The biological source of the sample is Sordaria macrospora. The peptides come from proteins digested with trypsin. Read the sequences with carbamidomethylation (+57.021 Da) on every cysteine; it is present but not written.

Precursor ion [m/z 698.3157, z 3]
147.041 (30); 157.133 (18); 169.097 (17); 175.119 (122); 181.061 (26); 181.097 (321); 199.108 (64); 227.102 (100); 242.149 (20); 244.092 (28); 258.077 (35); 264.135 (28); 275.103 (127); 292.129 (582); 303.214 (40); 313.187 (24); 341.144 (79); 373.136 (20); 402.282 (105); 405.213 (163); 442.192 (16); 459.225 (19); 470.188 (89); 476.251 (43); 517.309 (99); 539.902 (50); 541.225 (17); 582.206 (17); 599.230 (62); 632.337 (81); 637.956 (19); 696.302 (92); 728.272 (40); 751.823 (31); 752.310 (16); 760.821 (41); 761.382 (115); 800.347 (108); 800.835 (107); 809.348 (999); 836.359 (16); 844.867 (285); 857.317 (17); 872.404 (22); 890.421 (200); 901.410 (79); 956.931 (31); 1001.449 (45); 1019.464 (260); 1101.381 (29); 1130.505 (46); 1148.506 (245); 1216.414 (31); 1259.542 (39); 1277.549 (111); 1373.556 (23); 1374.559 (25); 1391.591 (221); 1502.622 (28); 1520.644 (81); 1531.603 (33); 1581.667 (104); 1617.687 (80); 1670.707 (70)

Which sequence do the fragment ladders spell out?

The precursor is at m/z 698.3157, its charge is 3+, and its neutral mass is 2091.925 Da.

Take water plus a proton (19.018) as the start and read the y series from the C-terminus:
y1 175.119: +156.101 = R
y2 303.214: +128.095 = K
y3 402.282: +99.068 = V
y4 517.309: +115.027 = D
y5 632.337: +115.028 = D
y6 761.382: +129.045 = E
y7 890.421: +129.039 = E
y8 1019.464: +129.043 = E
y9 1148.506: +129.042 = E
y10 1277.549: +129.043 = E
y11 1391.591: +114.042 = N
y12 1520.644: +129.053 = E
y13 1617.687: +97.043 = P
Whole peptide (MH+) minus the last y ion: 475.25 = a gap of unknown composition

b ladder, starting at 1.007 for a proton, read from the N-terminus:
b2 292.129: +291.122 = a gap consistent with Q + Y
b3 405.213: +113.084 = L/I
b4 476.251: +71.038 = A

Together the steps give <gap 291.122>LAPENEEEEEDDVKR, with each open stretch written as its mass. L stands for leucine or isoleucine, which have the same mass.

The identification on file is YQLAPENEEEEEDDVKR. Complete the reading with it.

291.122 = YQ (calculated 291.122)
Whole peptide: calculated 2091.923 Da, measured 2091.925.

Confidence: 0.99
Interpreted peaks: 809.348 -> y13++, 292.129 -> b2, 844.867 -> y14++, 1019.464 -> y8, 1148.506 -> y9, 1391.591 -> y11, 890.421 -> y7, 405.213 -> b3, 275.103 -> b2-NH3, 175.119 -> y1, 761.382 -> y6, 1277.549 -> y10, 800.347 -> y13-H2O++, 800.835 -> y13-NH3++, 402.282 -> y3, 227.102 -> internal PE, 517.309 -> y4, 696.302 -> y11++, 470.188 -> internal PENE, 632.337 -> y5, 1520.644 -> y12, 1617.687 -> y13, 341.144 -> internal PEN, 901.410 -> y15++, 1670.707 -> y14-H2O, 199.108 -> internal PE-CO, 599.230 -> internal PENEE, 1130.505 -> y9-H2O, 1001.449 -> y8-H2O, 476.251 -> b4, 760.821 -> y12++, 303.214 -> y2, 728.272 -> internal PENEEE, 1259.542 -> y10-H2O, 956.931 -> y16-NH3++, 751.823 -> y12-H2O++, 1502.622 -> y12-H2O, 244.092 -> internal EN, 264.135 -> a2, 1374.559 -> y11-NH3, 313.187 -> internal QLA, 872.404 -> y7-H2O, 373.136 -> internal ENE, 242.149 -> internal QL, 459.225 -> b4-NH3, 169.097 -> internal AP, 836.359 -> y14-NH3++, 752.310 -> y12-NH3++